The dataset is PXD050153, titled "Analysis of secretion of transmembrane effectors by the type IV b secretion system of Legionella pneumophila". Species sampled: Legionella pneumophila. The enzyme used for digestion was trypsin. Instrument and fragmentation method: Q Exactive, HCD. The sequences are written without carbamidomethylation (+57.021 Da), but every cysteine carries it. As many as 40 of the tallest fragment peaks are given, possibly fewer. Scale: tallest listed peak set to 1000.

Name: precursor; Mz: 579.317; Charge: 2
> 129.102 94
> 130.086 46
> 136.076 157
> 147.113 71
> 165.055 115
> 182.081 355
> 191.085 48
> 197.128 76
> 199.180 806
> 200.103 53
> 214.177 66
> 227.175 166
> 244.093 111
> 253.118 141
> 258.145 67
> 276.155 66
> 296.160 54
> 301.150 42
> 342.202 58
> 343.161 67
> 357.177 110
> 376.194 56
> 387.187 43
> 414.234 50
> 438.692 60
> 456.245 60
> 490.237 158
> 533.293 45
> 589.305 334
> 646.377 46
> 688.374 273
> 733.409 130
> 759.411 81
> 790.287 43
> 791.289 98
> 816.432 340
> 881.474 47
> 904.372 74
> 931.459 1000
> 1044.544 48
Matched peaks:
| m/z | ion |
|---|---|
| 199.180 | a2 |
| 227.175 | b2 |
| 244.093 | int. DGA |
| 342.202 | b3 |
| 343.161 | int. DGAV |
| 357.177 | int. IDGA |
| 376.194 | y4 |
| 490.237 | y5 |
| 589.305 | y6 |
| 688.374 | y7 |
| 759.411 | y8 |
| 816.432 | y9 |
| 931.459 | y10 |
| 1044.544 | y11 |
What it could be:
1. LIDGAVVNGSGR	99%
Mods: none; Bonds covered: 8 of 11; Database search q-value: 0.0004